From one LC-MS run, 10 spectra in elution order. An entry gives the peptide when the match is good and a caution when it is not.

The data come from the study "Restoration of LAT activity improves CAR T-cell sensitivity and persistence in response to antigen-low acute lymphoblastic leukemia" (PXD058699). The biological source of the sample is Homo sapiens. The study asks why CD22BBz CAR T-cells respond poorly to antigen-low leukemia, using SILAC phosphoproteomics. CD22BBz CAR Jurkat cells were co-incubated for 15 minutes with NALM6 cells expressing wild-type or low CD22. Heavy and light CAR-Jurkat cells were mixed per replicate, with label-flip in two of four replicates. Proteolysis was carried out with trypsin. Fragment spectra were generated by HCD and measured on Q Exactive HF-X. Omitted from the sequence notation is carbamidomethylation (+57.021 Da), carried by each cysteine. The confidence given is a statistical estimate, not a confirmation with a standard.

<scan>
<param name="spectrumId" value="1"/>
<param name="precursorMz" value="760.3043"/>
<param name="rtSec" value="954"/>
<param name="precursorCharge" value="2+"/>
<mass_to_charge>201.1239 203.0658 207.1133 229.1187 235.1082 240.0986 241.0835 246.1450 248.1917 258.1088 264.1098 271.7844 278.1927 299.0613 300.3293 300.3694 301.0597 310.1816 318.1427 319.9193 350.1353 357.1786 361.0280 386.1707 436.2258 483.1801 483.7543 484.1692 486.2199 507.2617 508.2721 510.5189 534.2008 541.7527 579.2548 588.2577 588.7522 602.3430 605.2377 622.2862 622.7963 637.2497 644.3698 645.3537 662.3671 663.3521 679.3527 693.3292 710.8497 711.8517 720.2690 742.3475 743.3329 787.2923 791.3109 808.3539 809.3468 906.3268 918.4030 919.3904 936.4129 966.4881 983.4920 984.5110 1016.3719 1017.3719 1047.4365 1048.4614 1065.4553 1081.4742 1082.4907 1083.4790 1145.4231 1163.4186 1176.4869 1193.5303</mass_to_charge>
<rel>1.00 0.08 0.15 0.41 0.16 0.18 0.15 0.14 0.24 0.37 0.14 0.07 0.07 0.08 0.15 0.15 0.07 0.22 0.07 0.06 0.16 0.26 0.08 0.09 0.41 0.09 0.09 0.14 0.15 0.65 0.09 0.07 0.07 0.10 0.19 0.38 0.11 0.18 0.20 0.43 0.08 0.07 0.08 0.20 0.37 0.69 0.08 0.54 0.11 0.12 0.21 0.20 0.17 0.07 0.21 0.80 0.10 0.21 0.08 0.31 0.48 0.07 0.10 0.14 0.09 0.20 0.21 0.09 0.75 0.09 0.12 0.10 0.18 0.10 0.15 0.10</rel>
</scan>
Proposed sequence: DLQEQDADAGS[Phospho]ER[Label:13C(6)]
Reliability: 99%
Assignments:
201.1239  a2
808.3539  y8-H3PO4
1065.4553  y10-H3PO4
507.2617  y5-H3PO4
693.3292  y7-H3PO4
936.4129  y9-H3PO4
622.2862  y6-H3PO4
436.2258  y4-H3PO4
229.1187  b2
258.1088  int(QE)
357.1786  b3
310.1816  y2
720.2690  y6
906.3268  y8
791.3109  y7
1017.3719  y9-NH3
605.2377  y5
240.0986  int(QE-H2O)
1145.4231  y10-H2O
486.2199  b4
1193.5303  y11-H3PO4
1163.4186  y10
1016.3719  y9-H2O
637.2497  y11-H2O^2
534.2008  y4

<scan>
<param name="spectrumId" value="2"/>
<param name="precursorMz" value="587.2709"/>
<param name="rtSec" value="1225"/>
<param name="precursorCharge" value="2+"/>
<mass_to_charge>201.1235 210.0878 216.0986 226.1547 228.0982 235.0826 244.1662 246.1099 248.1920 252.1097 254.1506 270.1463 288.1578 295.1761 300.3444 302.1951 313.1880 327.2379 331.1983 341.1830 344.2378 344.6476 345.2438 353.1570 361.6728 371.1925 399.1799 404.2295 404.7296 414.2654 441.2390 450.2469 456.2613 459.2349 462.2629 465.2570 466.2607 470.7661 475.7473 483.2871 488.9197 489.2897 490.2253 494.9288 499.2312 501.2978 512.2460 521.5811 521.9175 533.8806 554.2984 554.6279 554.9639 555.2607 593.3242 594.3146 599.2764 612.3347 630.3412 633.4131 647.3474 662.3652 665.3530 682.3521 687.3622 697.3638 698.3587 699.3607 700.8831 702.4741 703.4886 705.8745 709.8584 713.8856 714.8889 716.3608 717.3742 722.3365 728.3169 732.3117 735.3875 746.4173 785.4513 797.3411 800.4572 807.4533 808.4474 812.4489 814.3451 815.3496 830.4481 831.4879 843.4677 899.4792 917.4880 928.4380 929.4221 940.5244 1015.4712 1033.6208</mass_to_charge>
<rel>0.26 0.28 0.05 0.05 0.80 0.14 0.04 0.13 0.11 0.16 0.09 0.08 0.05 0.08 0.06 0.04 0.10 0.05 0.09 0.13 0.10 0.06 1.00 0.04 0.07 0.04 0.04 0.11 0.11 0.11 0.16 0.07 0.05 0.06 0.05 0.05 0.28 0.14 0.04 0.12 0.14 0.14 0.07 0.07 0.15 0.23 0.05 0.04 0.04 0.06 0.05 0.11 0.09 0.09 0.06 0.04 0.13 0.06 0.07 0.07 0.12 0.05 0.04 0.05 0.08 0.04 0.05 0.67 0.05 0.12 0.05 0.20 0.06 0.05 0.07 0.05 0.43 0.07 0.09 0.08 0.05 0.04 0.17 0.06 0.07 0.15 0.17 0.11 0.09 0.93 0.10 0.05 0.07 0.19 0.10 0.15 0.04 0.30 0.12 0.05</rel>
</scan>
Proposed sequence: ASSLSESS[Phospho]PPK[Label:2H(4)]
Reliability: 95%
Assignments:
345.2438  y3
815.3496  y7
228.0982  b3-H2O
717.3742  y7-H3PO4
501.2978  y5-H3PO4
499.2312  y9-H2O^2
928.4380  y8
599.2764  y5
246.1099  b3
341.1830  b4-H2O
1015.4712  y9
248.1920  y2
414.2654  y4-H3PO4
917.4880  y9-H3PO4
728.3169  y6
270.1463  int(SSL-H2O)
630.3412  y6-H3PO4
797.3411  y7-H2O
512.2460  y4
288.1578  int(SSL)

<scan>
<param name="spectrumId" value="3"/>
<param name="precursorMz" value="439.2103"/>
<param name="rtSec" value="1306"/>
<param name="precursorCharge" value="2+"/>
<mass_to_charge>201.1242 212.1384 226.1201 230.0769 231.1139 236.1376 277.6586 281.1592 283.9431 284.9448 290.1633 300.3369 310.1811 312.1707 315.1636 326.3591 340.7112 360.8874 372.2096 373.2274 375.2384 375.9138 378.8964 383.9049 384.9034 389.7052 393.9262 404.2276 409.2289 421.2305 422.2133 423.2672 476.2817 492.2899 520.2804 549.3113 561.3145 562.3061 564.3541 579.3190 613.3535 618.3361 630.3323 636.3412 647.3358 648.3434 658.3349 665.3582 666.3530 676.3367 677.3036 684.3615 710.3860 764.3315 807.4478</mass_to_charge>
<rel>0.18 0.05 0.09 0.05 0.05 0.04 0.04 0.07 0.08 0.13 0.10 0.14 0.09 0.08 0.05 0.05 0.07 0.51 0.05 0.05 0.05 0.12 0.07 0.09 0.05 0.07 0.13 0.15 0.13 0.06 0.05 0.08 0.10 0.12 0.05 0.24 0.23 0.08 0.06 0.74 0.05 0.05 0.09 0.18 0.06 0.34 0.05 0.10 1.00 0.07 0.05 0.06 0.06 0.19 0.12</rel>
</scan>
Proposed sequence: LSSS[Phospho]LER[Label:13C(6)]
Reliability: 85%
Close rivals: LSS[Phospho]SLER[Label:13C(6)], probability 10%
These differ only in where the modification sits.
Assignments for the leading candidate:
666.3530  y6-H3PO4
579.3190  y5-H3PO4
764.3315  y6
201.1242  b2
492.2899  y4-H3PO4
290.1633  y5-H3PO4^2
310.1811  y2
423.2672  y3
677.3036  y5

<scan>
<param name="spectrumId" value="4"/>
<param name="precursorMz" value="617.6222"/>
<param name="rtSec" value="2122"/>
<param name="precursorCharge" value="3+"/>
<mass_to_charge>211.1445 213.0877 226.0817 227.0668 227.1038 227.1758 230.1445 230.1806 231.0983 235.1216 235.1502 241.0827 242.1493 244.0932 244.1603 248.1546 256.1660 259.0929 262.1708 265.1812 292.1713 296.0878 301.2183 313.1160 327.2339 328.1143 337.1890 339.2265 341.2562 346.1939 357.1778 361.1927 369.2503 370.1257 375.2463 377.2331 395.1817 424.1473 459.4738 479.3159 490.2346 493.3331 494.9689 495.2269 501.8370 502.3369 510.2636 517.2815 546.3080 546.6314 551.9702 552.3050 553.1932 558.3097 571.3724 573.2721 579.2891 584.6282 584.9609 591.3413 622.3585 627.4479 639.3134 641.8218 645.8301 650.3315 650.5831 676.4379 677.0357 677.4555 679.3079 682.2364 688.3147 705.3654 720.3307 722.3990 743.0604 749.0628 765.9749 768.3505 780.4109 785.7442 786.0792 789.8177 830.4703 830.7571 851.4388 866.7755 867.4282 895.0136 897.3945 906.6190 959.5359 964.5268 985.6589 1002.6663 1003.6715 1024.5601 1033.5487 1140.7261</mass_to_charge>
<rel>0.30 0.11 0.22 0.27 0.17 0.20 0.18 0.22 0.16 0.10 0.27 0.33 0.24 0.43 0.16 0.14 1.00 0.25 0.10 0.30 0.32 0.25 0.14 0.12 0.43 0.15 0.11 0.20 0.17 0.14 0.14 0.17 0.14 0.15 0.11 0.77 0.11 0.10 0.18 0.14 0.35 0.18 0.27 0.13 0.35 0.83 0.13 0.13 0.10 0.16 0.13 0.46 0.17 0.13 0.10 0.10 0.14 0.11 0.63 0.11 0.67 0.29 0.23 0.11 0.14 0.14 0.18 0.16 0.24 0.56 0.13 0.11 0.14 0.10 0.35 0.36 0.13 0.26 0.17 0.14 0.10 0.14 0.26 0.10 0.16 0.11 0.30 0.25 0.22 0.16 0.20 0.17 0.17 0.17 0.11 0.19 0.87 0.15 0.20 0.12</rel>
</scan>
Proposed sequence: R[Label:13C(6)]ES[Phospho]EK[Label:2H(4)]S[Phospho]LENETLNK[Label:2H(4)]
Reliability: 99%
Assignments:
622.3585  b5-H3PO4
584.9609  precursor-H3PO4^3
722.3990  y6
490.2346  b4-H3PO4
720.3307  b5
292.1713  b2
265.1812  y2
851.4388  y7
1033.5487  y9-H3PO4
964.5268  y8
361.1927  b3-H3PO4
357.1778  int(LEN)
479.3159  y4
688.3147  b11-H3PO4^2
248.1546  y2-NH3
517.2815  y9-H3PO4^2
395.1817  b6-H3PO4^2
705.3654  y6-NH3

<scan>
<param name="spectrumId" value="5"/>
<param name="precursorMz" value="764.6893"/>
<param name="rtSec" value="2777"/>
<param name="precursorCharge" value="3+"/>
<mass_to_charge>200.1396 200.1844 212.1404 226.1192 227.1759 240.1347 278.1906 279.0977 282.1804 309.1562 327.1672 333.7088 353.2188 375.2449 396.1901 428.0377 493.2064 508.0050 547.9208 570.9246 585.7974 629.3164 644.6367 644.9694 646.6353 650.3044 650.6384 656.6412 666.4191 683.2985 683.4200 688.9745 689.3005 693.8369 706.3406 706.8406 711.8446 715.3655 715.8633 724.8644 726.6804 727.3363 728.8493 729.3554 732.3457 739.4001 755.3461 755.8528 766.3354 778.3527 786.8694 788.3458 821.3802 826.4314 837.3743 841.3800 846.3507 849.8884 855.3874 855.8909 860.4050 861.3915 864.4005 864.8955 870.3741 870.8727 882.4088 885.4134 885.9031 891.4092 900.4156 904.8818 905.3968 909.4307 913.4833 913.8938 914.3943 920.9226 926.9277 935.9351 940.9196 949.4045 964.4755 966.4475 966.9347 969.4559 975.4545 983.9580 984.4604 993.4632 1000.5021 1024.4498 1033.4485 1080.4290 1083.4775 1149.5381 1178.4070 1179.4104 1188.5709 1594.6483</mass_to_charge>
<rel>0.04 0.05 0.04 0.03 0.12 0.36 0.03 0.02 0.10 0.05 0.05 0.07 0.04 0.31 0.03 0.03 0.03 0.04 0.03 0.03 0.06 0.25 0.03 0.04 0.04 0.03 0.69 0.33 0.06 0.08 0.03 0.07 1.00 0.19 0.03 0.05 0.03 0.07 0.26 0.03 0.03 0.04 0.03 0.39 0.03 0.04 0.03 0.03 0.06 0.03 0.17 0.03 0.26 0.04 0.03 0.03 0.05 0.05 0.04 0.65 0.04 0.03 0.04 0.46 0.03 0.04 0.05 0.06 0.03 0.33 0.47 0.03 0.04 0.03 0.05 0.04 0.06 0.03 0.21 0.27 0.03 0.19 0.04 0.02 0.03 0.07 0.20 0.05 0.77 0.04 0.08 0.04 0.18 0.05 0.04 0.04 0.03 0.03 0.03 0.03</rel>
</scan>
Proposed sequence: LLPAASS[Phospho]DAESGTGSSDR[Label:13C(6)]EPPR[Label:13C(6)]
Reliability: 98%
Assignments:
689.3005  y20^3
984.4604  y20-H3PO4^2
900.4156  y18-H3PO4^2
864.8955  y17-H3PO4^2
729.3554  y14^2
240.1347  int(PAA)
375.2449  y3
935.9351  y19-H3PO4^2
821.3802  y16-H3PO4^2
629.3164  y12^2
949.4045  y18^2
693.8369  y13^2
1033.4485  y20^2
786.8694  y15^2
227.1759  b2
282.1804  int(LPA)
333.7088  y5^2
914.3943  y17^2 M+1
585.7974  y11^2
327.1672  int(PAAS)
870.8727  y16^2 M+1
353.2188  int(LPAA)
913.8938  y17^2
1024.4498  y20-H2O^2
904.8818  y17-H2O^2
278.1906  y2
778.3527  y15-NH3^2
870.3741  y16^2

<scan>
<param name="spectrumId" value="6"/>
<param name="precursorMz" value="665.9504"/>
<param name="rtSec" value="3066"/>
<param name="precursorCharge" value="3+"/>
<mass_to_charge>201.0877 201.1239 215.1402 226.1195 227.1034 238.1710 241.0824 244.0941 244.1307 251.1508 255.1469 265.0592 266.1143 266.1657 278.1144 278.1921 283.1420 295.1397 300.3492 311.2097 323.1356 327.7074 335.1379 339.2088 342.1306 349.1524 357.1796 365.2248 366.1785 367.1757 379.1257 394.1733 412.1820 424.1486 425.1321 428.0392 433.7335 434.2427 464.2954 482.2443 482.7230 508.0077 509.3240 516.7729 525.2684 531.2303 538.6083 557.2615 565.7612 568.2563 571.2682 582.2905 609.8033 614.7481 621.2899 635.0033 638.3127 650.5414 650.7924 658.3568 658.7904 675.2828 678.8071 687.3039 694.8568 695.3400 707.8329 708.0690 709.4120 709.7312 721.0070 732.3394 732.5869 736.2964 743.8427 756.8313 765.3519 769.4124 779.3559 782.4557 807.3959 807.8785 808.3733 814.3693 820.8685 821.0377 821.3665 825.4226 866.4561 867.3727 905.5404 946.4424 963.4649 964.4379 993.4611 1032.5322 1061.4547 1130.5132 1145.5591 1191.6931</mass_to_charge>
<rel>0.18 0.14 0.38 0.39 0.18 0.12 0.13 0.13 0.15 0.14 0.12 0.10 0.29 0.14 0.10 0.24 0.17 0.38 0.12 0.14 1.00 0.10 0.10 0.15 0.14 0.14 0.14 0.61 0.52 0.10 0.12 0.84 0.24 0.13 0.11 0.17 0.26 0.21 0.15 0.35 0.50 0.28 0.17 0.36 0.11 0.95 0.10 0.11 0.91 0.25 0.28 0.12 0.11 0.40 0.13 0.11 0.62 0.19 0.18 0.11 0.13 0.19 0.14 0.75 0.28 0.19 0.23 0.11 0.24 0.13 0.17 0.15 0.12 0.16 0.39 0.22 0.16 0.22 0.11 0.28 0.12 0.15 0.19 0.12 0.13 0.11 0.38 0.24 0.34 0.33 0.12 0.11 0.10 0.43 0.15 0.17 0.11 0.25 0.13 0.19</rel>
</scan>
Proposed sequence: EGPGALGGEPS[Phospho]PPTHS[Phospho]PSR[Label:13C(6)]
Reliability: 95%
Assignments:
323.1356  b4-H2O
565.7612  y10-H3PO4^2
394.1733  b5-H2O
687.3039  y13-H3PO4^2
365.2248  y3
482.7230  y8^2
964.4379  y8
614.7481  y10^2
743.8427  y14-H3PO4^2
226.1195  int(PGA)
866.4561  y8-H3PO4
266.1143  b3-H2O
433.7335  y8-H3PO4^2
1130.5132  y10-H3PO4
412.1820  b5
769.4124  y7-H3PO4
434.2427  y4-H3PO4
808.3733  y16-H3PO4^2 M+1
283.1420  int(GPGA)
736.2964  y13^2
807.8785  y16-H3PO4^2
357.1796  int(LGGE)
658.7904  y12-H3PO4^2
244.0941  int(GGE)
582.2905  b7
525.2684  b6

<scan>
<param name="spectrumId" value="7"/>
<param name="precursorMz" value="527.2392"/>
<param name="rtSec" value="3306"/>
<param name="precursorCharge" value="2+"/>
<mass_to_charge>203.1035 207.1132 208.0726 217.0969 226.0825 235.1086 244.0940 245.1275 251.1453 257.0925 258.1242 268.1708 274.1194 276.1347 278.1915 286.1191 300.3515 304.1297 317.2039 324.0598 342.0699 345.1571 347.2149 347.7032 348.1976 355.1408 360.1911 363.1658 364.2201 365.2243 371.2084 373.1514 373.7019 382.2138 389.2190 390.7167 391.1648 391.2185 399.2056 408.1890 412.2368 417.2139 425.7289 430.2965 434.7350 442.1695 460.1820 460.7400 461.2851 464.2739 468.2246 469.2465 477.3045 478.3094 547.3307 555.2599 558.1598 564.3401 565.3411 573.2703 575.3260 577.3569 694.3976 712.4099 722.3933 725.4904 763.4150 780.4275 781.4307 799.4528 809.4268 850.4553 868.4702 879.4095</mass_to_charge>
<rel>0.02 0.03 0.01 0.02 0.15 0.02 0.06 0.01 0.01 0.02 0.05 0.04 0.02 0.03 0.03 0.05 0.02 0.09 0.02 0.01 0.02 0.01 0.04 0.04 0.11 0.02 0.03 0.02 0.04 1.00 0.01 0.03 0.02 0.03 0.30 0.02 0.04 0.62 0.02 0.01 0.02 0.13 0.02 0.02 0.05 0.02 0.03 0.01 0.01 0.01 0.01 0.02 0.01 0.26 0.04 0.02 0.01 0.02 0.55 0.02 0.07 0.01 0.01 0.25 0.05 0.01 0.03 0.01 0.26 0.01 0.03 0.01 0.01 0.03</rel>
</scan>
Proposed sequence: SSS[Phospho]FSLPSR[Label:13C(6)]
Reliability: 98%
Assignments:
365.2243  y3
391.2185  y7-H3PO4^2
565.3411  y5
781.4307  y7-H3PO4
478.3094  y4
712.4099  y6
348.1976  y3-NH3
244.0940  b3-H3PO4
434.7350  y8-H3PO4^2
347.7032  y6-H2O^2
347.2149  y3-H2O
268.1708  y2
547.3307  y5-H2O
391.1648  b4-H3PO4
879.4095  y7
207.1132  int(FS-CO)
217.0969  int(FS-H2O)
342.0699  b3
235.1086  int(FS)
251.1453  y2-NH3
558.1598  b5-H2O
694.3976  y6-H2O
461.2851  y4-NH3
324.0598  b3-H2O
868.4702  y8-H3PO4

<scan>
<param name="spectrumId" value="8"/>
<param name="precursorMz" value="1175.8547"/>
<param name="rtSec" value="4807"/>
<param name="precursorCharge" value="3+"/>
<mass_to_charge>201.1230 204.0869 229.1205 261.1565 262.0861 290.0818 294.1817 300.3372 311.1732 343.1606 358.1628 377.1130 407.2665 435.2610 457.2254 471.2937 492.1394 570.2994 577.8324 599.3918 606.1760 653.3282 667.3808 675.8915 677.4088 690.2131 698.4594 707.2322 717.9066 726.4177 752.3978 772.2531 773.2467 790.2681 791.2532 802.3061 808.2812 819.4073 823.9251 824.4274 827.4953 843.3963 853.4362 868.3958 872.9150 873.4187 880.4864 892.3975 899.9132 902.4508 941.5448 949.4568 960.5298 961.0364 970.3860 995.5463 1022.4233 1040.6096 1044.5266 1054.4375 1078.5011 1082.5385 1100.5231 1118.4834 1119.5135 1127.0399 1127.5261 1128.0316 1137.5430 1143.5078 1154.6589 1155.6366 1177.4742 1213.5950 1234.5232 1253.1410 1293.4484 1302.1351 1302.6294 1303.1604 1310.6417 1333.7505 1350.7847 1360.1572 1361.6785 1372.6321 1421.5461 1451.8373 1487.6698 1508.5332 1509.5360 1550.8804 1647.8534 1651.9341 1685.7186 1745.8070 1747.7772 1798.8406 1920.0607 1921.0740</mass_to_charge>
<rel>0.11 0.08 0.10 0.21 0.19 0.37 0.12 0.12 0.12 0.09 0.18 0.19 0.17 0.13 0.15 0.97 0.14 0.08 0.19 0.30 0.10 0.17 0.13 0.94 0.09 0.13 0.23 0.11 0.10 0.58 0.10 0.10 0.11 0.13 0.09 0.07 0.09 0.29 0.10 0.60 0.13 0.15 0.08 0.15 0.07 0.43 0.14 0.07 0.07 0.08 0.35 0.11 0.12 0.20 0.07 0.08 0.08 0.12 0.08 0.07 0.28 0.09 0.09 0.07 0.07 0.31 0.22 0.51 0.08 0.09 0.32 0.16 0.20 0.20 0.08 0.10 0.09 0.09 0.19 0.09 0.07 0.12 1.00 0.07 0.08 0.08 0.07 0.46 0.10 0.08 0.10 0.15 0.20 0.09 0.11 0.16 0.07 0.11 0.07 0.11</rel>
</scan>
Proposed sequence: CESDNTTN[Deamidated]GCGLES[Phospho]PGNTVTPVNVNEVKPINK
Reliability: 85%
Assignments:
1350.7847  y12
471.2937  y4
675.8915  y12^2
726.4177  y13^2
1451.8373  y13
290.0818  b2
941.5448  y8
1154.6589  y10
599.3918  y5
698.4594  y6
261.1565  y2
961.0364  y18^2 M+1
262.0861  a2
377.1130  b3
1302.6294  y24^2 M+1
577.8324  y10^2
653.3282  int(PVNVNE)
1550.8804  y14
492.1394  b4
827.4953  y7
667.3808  y12-NH3^2
690.2131  b6-NH3
790.2681  b7-H2O
960.5298  y18^2
1040.6096  y9
311.1732  int(PVN)
1333.7505  y12-NH3
707.2322  b6
1921.0740  y18 M+1
201.1230  int(TV)
1509.5360  b14-H3PO4 M+1
229.1205  int(EV)
1253.1410  y24-H3PO4^2
717.9066  y13-NH3^2
1293.4484  b12-NH3
808.2812  b7
1302.1351  y24^2
791.2532  b7-NH3
1651.9341  y15
343.1606  int(VNE)
1508.5332  b14-H3PO4
1920.0607  y18

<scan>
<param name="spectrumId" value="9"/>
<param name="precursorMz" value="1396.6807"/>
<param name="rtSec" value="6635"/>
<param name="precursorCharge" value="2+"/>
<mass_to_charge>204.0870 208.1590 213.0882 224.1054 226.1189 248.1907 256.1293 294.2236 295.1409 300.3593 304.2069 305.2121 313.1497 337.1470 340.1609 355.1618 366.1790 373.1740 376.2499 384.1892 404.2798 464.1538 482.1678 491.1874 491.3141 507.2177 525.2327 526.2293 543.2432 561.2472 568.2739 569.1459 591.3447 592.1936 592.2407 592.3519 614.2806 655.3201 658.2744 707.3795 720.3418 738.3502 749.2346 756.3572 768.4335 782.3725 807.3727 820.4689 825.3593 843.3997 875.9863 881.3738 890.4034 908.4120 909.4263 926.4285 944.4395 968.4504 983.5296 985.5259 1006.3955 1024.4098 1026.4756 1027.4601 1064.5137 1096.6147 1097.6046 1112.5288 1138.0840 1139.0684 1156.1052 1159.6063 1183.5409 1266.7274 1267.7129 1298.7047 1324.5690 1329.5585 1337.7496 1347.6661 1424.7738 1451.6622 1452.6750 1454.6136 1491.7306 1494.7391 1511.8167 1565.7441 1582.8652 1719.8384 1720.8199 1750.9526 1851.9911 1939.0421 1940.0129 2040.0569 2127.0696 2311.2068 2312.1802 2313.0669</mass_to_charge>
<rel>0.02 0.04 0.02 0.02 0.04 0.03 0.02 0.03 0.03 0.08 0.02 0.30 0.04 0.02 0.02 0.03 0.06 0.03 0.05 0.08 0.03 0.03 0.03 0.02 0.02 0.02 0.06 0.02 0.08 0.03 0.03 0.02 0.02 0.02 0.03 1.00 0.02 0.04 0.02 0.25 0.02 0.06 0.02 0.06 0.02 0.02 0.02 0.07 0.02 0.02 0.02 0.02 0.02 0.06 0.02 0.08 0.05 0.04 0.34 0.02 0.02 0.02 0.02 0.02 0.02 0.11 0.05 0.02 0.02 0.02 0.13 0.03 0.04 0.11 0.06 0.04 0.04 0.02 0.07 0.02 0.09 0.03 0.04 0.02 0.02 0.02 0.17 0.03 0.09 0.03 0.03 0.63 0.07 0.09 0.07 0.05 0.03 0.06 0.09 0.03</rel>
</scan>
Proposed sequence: AAS[Phospho]TAPSSTSTPAASSAGLIYIDPSNLR[Label:13C(6)]
Reliability: 65%
Close rivals: AAST[Phospho]APSSTSTPAASSAGLIYIDPSNLR[Label:13C(6)], probability 35%
These differ only in where the modification sits.
Assignments for the leading candidate:
592.3519  y5
1750.9526  y17
983.5296  y8
707.3795  y6
1511.8167  y14
1156.1052  y23^2
1266.7274  y11
1096.6147  y9
1939.0421  y19
1424.7738  y13
1582.8652  y15
384.1892  b5-H3PO4
1851.9911  y18
820.4689  y7
1337.7496  y12
2311.2068  y23
756.3572  b9-H3PO4
944.4395  b11-H3PO4
2040.0569  y20
1183.5409  b14-H3PO4
313.1497  b4-H3PO4
464.1538  b5-H2O
373.1740  int(PSST)
568.2739  b7-H3PO4
2127.0696  y21
482.1678  b5
294.2236  y2
1347.6661  precursor-H3PO4^2
875.9863  y17^2
1112.5288  b13-H3PO4
843.3997  b10-H3PO4
1024.4098  b11-H2O
256.1293  int(APS)
213.0882  int(DP)

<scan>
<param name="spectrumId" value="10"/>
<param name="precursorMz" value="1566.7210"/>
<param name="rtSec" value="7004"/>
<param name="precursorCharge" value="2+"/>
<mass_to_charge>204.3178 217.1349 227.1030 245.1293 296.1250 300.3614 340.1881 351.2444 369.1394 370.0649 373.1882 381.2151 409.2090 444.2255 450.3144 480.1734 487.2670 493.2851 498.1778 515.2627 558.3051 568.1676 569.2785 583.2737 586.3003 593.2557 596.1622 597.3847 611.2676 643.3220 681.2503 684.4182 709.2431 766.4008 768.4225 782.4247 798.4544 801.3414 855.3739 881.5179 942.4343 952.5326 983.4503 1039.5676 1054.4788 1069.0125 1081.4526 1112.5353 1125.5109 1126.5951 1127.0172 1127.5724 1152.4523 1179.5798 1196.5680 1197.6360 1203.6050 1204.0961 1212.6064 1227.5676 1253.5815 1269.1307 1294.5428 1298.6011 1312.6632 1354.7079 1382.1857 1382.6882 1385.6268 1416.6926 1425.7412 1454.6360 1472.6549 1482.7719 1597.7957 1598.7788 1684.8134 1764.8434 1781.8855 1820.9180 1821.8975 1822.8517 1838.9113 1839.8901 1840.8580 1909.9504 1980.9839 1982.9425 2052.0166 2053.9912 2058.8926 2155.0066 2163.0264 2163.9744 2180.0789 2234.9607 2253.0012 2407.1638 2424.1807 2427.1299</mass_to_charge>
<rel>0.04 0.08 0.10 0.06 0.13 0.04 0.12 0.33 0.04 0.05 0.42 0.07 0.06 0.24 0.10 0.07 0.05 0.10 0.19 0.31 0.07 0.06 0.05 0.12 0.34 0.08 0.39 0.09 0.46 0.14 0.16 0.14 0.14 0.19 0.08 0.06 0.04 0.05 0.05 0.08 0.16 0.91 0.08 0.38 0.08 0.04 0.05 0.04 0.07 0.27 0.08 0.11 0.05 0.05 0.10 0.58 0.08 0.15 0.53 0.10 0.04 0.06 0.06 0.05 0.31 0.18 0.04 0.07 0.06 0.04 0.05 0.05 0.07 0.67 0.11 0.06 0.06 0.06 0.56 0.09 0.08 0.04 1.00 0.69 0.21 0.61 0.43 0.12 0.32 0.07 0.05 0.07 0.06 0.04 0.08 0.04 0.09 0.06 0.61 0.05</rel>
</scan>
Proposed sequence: SDS[Phospho]PEIPFQAAAGPSDGLDASSPGNSFVGLR[Label:13C(6)]
Reliability: 80%
Close rivals: S[Phospho]DSPEIPFQAAAGPSDGLDASSPGNSFVGLR[Label:13C(6)], probability 20%
These differ only in where the modification sits.
Assignments for the leading candidate:
1838.9113  y19
952.5326  y9
1482.7719  y15
2424.1807  y25
1909.9504  y20
1197.6360  y12
1781.8855  y18
1212.6064  y25^2
611.2676  b6-H3PO4
1980.9839  y21
373.1882  int(PFQ)
596.1622  b5
1039.5676  y10
586.3003  int(PFQAAA)
351.2444  y3
2052.0166  y22
515.2627  int(PFQAA)
1312.6632  y13
1126.5951  y11
444.2255  int(PFQA)
498.1778  b5-H3PO4
681.2503  a6
1204.0961  y25-NH3^2
684.4182  y6
709.2431  b6
340.1881  int(PEI)
1597.7957  y16
1196.5680  b12-H3PO4
450.3144  y4
227.1030  int(PE)
597.3847  y5
1820.9180  y19-H2O
983.4503  b9-H3PO4
1203.6050  y25-H2O^2
217.1349  int(PF-CO)
2180.0789  y23
1821.8975  y19-NH3
1054.4788  b10-H3PO4
1382.6882  y28^2 M+1
1125.5109  b11-H3PO4
1269.1307  y26^2
2163.0264  y23-NH3
245.1293  int(PF)
568.1676  a5
1764.8434  y18-NH3
1294.5428  b12
2407.1638  y25-NH3
1684.8134  y17
1425.7412  y14
1152.4523  b10
370.0649  b3
798.4544  y7
1253.5815  b13-H3PO4
369.1394  b4-H3PO4
1416.6926  y29-H3PO4^2
1382.1857  y28^2